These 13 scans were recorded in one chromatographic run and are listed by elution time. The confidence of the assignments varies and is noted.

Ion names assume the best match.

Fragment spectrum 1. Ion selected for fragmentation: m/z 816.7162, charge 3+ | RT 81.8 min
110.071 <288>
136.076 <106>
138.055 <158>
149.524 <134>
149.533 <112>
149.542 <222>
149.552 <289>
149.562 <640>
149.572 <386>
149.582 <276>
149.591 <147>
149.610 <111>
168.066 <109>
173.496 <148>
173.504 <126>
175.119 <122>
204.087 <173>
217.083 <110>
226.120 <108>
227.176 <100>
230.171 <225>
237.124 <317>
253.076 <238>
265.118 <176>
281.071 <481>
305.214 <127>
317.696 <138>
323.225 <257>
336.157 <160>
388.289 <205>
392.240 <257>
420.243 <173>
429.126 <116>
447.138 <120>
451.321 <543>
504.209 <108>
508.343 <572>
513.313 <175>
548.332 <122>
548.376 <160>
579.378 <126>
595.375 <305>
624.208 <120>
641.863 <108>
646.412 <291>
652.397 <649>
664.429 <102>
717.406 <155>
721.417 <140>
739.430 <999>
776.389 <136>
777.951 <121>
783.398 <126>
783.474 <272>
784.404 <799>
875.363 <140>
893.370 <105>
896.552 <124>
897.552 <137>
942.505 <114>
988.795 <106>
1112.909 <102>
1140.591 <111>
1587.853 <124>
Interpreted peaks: y5 739.430; y4 652.397; y2 508.343; y1 451.321; a2 237.124; y3 595.375; b2 265.118; b3 336.157; b8-H2O 875.363; y5-H2O 721.417; y4-H2O^2+ 317.696; cleaved tag 305.214; internal SEDD 447.138; b5-NH3 504.209; Y immonium 136.076; b8 893.370
Proposed sequence: TYANAEQDLASEDDSVSGSGK[+304.2071]
Conf.: 90%
Theoretical neutral mass: 2447.1261 Da
Precursor mass error: +0.3 ppm
Species: Mus musculus

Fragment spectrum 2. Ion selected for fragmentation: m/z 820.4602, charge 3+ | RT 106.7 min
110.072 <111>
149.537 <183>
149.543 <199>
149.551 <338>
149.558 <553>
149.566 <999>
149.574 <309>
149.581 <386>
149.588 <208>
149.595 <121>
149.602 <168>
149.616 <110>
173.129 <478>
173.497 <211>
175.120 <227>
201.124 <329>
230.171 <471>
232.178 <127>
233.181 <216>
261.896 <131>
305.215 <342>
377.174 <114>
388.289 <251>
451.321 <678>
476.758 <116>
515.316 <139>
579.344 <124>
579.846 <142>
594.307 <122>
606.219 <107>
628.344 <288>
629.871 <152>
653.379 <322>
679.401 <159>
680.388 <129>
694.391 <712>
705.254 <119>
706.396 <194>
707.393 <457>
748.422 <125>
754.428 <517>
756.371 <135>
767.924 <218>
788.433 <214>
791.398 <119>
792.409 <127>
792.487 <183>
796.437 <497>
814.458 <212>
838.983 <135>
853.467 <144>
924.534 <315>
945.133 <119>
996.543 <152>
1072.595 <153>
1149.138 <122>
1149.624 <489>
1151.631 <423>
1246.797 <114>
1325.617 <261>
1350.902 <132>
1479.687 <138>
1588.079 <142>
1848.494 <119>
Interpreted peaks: b6^2+ 694.391; y1 451.321; y4 754.428; b8^2+ 796.437; cleaved tag 305.215; y3 653.379; y6 924.534; b7^2+ 767.924; precursor-NH3^3+ 814.458; b5^2+ 629.871; b4^2+ 13C 579.846; b3^2+ 515.316; b4^2+ 579.344
Proposed sequence: [+304.2071]-YK[+304.2071]EQTEFGITSDK[+304.2071] picked at isotope +1
Conf.: 99%
Theoretical neutral mass: 2457.3573 Da
Species: Mus musculus

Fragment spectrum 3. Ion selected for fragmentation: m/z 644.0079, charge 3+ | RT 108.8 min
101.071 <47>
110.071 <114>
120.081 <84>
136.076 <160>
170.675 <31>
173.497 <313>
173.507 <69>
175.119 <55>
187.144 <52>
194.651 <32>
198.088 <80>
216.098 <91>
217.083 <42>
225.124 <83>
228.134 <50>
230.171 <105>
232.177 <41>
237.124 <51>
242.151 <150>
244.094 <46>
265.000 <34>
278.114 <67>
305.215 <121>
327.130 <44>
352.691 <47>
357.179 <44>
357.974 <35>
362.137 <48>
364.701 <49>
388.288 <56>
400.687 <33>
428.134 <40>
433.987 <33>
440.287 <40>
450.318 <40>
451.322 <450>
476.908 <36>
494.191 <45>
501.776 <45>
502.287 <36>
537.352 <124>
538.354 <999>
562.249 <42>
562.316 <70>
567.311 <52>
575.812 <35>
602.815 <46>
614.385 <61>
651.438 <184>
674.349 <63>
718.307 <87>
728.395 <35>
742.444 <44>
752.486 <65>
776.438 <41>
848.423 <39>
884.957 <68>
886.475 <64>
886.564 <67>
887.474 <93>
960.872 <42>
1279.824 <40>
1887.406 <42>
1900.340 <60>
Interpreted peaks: y2 538.354; y1 451.322; y3 651.438; Y immonium 136.076; b2 242.151; cleaved tag 305.215; internal TN 216.098; b6-NH3 718.307; b2-NH3 225.124; internal TN-H2O 198.088; internal YN 278.114; y4 752.486; internal NL 228.134; Q immonium 101.071; internal QD 244.094; internal DTYN 494.191; b3 357.179; internal DT 217.083; b7 848.423; y10-NH3^2+ 728.395
Proposed sequence: LQDTYNLDTNTISK[+304.2071]
Conf.: 99%
Theoretical neutral mass: 1929.0016 Da
Precursor mass error: +0.2 ppm
Species: Mus musculus

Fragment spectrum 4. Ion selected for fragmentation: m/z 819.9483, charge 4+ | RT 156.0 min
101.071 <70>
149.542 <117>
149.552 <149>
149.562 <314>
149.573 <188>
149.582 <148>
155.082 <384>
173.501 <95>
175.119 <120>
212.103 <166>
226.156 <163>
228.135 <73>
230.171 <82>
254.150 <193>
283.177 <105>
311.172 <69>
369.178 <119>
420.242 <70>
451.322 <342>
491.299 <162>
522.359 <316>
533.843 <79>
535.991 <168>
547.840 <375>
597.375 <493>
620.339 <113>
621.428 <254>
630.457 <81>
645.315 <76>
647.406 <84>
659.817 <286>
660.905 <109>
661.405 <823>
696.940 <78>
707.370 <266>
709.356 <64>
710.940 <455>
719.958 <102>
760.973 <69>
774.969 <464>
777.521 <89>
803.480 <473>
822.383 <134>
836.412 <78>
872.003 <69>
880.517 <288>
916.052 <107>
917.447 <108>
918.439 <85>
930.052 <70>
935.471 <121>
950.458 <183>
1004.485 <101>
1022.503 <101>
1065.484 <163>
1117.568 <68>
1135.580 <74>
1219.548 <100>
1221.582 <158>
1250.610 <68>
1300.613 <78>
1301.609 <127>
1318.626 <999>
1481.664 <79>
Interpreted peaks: y13 1318.626; b6^2+ 661.405; b5^2+ 597.375; b9^2+ 803.480; b8^2+ 774.969; b7^2+ 710.940; internal GP 155.082; b4^2+ 547.840; b11^2+ 880.517; y13^2+ 659.817; y7 707.370; internal PGV 254.150; y9 950.458; internal GPG 212.103; y10 1065.484; b3^2+ 491.299; y12 1221.582; y13-NH3 1301.609; y1 175.119; internal PGVD 369.178; y6 620.339; y8 836.412; y13-H2O 1300.613; internal VQ 228.135; b1 420.242; Q immonium 101.071; b12^2+ 930.052; b11-NH3^2+ 872.003; internal GPGV 311.172; y14^2+ 709.356
Proposed sequence: [+304.2071]-DK[+304.2071]ELVQVQGPGVVPGVDNESASSSIR picked at isotope +1
Conf.: 99%
Theoretical neutral mass: 3274.7654 Da
Species: Mus musculus

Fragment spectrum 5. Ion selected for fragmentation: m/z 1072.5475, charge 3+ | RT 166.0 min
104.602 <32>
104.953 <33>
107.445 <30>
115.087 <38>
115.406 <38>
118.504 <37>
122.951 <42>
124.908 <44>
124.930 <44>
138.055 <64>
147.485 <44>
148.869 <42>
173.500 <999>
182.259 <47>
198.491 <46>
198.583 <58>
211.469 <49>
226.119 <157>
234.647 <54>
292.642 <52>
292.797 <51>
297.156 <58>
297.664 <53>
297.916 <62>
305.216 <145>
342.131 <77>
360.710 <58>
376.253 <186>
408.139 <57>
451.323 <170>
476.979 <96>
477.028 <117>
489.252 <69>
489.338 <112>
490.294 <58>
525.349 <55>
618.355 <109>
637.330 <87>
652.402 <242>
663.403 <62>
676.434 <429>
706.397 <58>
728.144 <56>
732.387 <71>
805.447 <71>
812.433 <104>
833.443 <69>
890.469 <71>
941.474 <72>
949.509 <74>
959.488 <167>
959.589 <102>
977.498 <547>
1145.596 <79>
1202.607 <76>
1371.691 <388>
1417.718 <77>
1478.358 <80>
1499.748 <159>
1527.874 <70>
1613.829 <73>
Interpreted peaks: b10 977.498; y12 1371.691; b10-H2O 959.488; y14 1499.748; internal GAP 226.119; cleaved tag 305.216; b5 618.355; y10 1145.596; internal PED 342.131; b12 1202.607; a10 949.509; b7 732.387; b9 890.469; a8 805.447; b8 833.443; b3 490.294; internal PQA 297.156
Proposed sequence: [+304.2071]-GGAGAGGTGSPQASLEIGAPEDSQVLQQATR picked at isotope +1
Conf.: 90%
Theoretical neutral mass: 3213.6187 Da
Species: Mus musculus

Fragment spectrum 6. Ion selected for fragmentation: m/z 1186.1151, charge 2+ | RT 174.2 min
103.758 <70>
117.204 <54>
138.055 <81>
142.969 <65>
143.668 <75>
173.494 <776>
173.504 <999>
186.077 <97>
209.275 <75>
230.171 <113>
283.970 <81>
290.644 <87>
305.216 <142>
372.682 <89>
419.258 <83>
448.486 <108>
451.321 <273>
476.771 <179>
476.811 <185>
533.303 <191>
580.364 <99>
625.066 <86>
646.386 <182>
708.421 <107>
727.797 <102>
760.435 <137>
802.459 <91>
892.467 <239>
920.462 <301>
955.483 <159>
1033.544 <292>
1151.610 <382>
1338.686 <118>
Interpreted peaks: y7 1151.610; b5 920.462; b6 1033.544; y1 451.321; a5 892.467; b2 533.303; b3 646.386; y5 955.483; cleaved tag 305.216; b4 760.435; y3 708.421; y2 580.364; b1 419.258
Proposed sequence: [+304.2071]-NNINC[+57.0215]LWPVSC[+57.0215]QEK[+304.2071] picked at isotope +1
Conf.: 99%
Theoretical neutral mass: 2369.2117 Da
Species: Mus musculus

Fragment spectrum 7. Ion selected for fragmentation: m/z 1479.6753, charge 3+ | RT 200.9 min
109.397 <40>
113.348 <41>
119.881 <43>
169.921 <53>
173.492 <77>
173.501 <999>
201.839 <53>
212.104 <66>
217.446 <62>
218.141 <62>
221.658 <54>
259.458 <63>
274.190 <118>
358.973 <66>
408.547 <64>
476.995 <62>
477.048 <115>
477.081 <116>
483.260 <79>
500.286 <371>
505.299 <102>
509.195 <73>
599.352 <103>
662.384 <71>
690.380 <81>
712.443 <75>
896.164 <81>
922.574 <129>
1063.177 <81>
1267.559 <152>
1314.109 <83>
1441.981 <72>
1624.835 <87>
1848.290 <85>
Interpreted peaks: y4 500.286; b9 1267.559; y8 922.574; y2 274.190; y5 599.352; b2 505.299; b4 690.380; y4-NH3 483.260; y6 712.443; internal PC[+57.0215]NH 509.195; a4 662.384
Proposed sequence: [+304.2071]-AEGQSC[+57.0215]ESNPNLGYPC[+57.0215]NHVMLSC[+57.0215]C[+57.0215]EGEEPLIVPEVR picked at isotope +1
Conf.: 55%

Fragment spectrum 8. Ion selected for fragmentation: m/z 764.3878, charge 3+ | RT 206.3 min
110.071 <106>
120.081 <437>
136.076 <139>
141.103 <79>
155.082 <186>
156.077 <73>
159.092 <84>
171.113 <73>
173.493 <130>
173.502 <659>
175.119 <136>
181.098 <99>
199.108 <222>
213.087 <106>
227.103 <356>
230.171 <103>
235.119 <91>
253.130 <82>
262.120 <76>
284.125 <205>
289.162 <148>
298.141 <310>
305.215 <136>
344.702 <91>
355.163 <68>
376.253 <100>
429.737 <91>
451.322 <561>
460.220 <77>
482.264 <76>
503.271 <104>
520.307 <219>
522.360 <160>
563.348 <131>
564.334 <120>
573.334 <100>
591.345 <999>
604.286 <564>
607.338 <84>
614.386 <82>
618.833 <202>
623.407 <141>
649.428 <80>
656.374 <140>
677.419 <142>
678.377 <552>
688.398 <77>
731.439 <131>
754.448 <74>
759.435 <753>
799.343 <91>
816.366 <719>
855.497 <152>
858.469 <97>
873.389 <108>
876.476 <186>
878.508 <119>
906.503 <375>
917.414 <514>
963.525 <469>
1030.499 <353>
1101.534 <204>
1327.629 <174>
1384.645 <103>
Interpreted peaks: b4 591.345; b6 759.435; y6 816.366; y4 604.286; y7 917.414; b8 963.525; F immonium 120.081; b7 906.503; internal PE 227.103; y8 1030.499; internal PEA 298.141; internal TP 199.108; b3 520.307; internal GPE 284.125; y9 1101.534; internal GP 155.082; y11 1327.629; y2 289.162; cleaved tag 305.215; y1 175.119; a4 563.348; a6 731.439; a7 878.508; internal PD 213.087; y12 1384.645; b1 376.253; b4-H2O 573.334; internal TP-H2O 181.098; y6-NH3 799.343; W immonium 159.092; b5 688.398; internal TP-CO 171.113; internal GPEA 355.163
Proposed sequence: [+304.2071]-AGSAPAFGPEALTPDWENR picked at isotope +1
Conf.: 99%
Theoretical neutral mass: 2289.1351 Da
Species: Mus musculus

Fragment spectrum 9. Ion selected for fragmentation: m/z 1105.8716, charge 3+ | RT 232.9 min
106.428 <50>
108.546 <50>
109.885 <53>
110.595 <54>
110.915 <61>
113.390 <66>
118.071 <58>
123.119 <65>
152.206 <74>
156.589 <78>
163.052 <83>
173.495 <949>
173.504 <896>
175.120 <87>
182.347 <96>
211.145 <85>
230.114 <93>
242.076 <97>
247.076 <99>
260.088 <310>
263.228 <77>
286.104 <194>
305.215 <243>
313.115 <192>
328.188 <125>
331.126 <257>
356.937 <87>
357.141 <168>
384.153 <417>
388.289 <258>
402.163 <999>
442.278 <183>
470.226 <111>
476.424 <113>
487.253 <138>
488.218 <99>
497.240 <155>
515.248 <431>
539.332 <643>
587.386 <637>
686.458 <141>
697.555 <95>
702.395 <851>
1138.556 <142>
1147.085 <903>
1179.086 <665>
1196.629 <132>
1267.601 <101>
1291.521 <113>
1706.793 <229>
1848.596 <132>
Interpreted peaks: b5 402.163; y18-CH4SO^2+ 1147.085; y6 702.395; y18^2+ 1179.086; y5 539.332; internal PGK[+304.2071] 587.386; b6 515.248; b5-H2O 384.153; b3 260.088; b4 331.126; cleaved tag 305.215; y15-CH4SO 1706.793; b4-H2O 313.115; y4 442.278; b6-H2O 497.240; y10 1138.556; internal VPGK[+304.2071] 686.458; a6 487.253; internal IVD 328.188; y11 1267.601; internal DM 247.076; b3-H2O 242.076; y1 175.120; internal PL 211.145
Proposed sequence: SGDAAIVDMVPGK[+304.2071]PM[+15.9949]C[+57.0215]VESFSDYPPLGR
Conf.: 55%
Alternatives: SGDAAIVDMVP[+15.9949]GK[+304.2071]PMC[+57.0215]VESFSDYPPLGR - 30%
The peaks do not settle the modification site.
Species: Mus musculus

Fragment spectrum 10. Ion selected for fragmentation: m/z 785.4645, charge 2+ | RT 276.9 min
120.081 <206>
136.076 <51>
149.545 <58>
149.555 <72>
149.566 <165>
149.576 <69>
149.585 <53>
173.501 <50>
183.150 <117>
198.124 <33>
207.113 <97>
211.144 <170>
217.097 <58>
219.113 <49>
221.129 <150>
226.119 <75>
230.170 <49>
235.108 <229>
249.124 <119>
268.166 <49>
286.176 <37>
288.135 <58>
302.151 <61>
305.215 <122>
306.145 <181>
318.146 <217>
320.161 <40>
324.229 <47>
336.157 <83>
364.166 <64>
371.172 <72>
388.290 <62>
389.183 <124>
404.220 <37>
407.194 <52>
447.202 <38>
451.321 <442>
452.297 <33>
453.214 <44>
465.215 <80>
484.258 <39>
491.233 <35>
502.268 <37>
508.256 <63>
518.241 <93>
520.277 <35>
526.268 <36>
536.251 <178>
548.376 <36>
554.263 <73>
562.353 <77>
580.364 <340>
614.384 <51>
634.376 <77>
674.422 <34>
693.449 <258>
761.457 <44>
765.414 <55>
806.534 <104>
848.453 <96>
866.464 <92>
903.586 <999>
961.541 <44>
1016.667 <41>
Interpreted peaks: y5 903.586; y1 451.321; y2 580.364; y3 693.449; internal FS 235.108; b3-H2O 318.146; F immonium 120.081; internal SFA 306.145; b5-H2O 536.251; internal IP 211.144; a2 221.129; cleaved tag 305.215; b2 249.124; internal IP-CO 183.150; y4 806.534; internal FS-CO 207.113; b3 336.157; b4-H2O 465.215; y2-H2O 562.353; b5 554.263; internal SFA-H2O 288.135; internal FS-H2O 217.097; internal FA 219.113; internal IPL 324.229; internal FSFA 453.214; y6 1016.667; a5 526.268; y5^2+ 452.297
Proposed sequence: TFSFAIPLIEK[+304.2071]
Conf.: 99%
Theoretical neutral mass: 1568.9139 Da
Precursor mass error: +0.4 ppm
Species: Mus musculus

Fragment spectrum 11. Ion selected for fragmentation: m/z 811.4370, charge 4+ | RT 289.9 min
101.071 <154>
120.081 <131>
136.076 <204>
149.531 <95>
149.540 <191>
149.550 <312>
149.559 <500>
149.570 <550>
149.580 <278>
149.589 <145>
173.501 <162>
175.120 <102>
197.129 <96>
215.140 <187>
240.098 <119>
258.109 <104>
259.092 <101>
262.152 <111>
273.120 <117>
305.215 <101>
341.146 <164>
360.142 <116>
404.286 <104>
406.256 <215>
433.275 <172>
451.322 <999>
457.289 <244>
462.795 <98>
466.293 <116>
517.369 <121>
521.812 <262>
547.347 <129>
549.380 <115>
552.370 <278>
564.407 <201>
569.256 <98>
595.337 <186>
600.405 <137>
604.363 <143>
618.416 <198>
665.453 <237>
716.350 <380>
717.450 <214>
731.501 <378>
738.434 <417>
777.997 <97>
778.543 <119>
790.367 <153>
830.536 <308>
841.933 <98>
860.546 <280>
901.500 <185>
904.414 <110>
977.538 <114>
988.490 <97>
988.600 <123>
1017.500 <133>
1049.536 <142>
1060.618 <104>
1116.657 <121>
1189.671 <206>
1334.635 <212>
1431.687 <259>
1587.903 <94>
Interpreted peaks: y13^2+ 716.350; b4 731.501; b5 860.546; y13 1431.687; y12 1334.635; Y immonium 136.076; b3 618.416; Q immonium 101.071; y7 790.367; b3-H2O 600.405; y9 1017.500; b6 988.600; b7 1116.657; b2 517.369; y2 262.152; y8 904.414; b1 404.286; y1 175.120; cleaved tag 305.215
Proposed sequence: [+304.2071]-VITLEQQLPVSAN[+0.9840]LPPGYLNVNDAESR
Conf.: 65%
Alternatives: [+304.2071]-VITLEQQLPVSANLPPGYLNVNDAESR picked at isotope +1 - 25%
Either deamidation, or the instrument picked a heavier isotope.
Species: Mus musculus

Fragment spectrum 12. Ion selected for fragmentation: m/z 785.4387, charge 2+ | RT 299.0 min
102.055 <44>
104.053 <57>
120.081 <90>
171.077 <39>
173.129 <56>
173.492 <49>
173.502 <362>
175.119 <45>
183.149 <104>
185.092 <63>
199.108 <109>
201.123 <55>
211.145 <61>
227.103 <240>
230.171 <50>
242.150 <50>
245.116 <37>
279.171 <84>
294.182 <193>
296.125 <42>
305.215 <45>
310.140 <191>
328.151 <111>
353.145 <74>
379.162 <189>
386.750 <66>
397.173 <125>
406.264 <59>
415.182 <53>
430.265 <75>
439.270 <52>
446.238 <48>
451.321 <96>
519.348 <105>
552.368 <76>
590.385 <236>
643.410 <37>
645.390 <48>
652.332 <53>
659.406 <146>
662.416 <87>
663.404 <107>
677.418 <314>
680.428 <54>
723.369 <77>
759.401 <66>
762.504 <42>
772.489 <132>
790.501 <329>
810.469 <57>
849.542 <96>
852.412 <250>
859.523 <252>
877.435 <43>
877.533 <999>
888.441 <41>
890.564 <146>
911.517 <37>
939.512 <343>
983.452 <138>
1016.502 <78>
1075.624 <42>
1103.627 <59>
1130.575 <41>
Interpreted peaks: b6 877.533; b5 790.501; b4 677.418; b6-H2O 859.523; b3 590.385; internal PET-H2O 310.140; b4-H2O 659.406; b5-H2O 772.489; internal PET 328.151; b2 519.348; a6 849.542; F immonium 120.081; y2 279.171; b8 1103.627; b1 406.264; internal SPET 415.182; cleaved tag 305.215; E immonium 102.055; a5 762.504
Proposed sequence: [+304.2071]-TLASLSPETSLF
Conf.: 99%
Theoretical neutral mass: 1568.8622 Da
Precursor mass error: +0.4 ppm
Termini: one end was not made by the enzyme

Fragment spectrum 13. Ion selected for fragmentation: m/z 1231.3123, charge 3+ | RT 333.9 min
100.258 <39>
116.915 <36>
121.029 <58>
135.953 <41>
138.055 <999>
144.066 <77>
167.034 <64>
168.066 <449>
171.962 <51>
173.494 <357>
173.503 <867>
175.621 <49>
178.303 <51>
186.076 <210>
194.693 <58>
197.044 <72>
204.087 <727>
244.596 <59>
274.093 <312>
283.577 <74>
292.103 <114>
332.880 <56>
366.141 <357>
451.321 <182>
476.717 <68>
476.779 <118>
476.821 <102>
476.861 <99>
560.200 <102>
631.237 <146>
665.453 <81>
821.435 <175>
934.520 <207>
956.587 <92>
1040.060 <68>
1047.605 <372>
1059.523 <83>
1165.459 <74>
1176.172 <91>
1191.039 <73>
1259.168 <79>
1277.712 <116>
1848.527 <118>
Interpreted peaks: b7 1047.605; b6 934.520; y1 451.321; b5 821.435; y3 665.453
Proposed sequence: [+304.2071]-DSNTVLLPSNPSDVTSMVAQAM[+15.9949]GVYGALTK[+304.2071] picked at isotope +1
Conf.: 40%
Alternatives: [+304.2071]-DSNTVLLPSNPSDVTSM[+15.9949]VAQAMGVYGALTK[+304.2071] picked at isotope +1 - 15%
The peaks do not settle the modification site.

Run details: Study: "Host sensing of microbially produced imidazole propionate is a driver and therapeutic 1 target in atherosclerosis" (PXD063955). This one is from Mus musculus. Digestion: trypsin. Recorded with HCD fragmentation (instrument: Orbitrap Fusion).